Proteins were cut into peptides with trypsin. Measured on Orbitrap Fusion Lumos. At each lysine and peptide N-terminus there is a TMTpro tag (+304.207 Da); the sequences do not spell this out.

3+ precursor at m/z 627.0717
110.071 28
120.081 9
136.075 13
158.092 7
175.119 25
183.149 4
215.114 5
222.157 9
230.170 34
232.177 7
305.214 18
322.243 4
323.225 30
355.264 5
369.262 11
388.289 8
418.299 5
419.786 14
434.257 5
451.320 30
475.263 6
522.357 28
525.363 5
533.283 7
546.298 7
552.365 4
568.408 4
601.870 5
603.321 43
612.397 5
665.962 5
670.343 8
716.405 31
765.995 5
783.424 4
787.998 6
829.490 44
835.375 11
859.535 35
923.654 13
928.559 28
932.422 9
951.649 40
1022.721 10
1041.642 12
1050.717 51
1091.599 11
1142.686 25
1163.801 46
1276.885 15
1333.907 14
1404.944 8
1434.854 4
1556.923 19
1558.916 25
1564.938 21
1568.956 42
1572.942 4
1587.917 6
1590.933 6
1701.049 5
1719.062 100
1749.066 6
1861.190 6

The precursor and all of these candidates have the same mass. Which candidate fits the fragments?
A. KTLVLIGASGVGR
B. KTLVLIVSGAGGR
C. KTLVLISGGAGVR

Candidate A: KTLVLIGASGVGR.

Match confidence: very strong, 99%
Marked peaks:
- 158.092: y1-NH3
- 175.119: y1
- 215.114: y2-NH3
- 305.214: intact tag
- 369.262: b1++
- 419.786: b2++
- 475.263: y5
- 546.298: y6
- 603.321: y7
- 716.405: y8
- 765.995: b10-H2O++
- 829.490: y9
- 923.654: a3
- 928.559: y10
- 951.649: b3
- 1022.721: a4
- 1041.642: y11
- 1050.717: b4
- 1142.686: y12
- 1163.801: b5
- 1276.885: b6
- 1333.907: b7
- 1404.944: b8